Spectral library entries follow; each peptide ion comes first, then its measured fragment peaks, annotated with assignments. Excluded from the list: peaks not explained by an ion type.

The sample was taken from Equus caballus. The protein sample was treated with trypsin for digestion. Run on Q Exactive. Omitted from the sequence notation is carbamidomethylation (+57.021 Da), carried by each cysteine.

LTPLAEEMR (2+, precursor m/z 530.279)
158.0923   8.6 <y1-NH3>
175.1190   29.3 <y1>
183.1493   100.0 <PL-CO internal>
187.1440   37.9 <a2>
211.1442   28.7 <PL internal>
215.1390   10.4 <b2>
282.1814   6.4 <PLA internal>
289.1330   6.4 <y2-NH3>
306.1593   33.9 <y2>
330.1302   4.1 <AEE internal>
435.2024   12.8 <y3>
564.2419   10.3 <y4>
635.2817   81.4 <y5>
748.3651   48.4 <y6>
845.4180   45.7 <y7>
Estimated confidence: high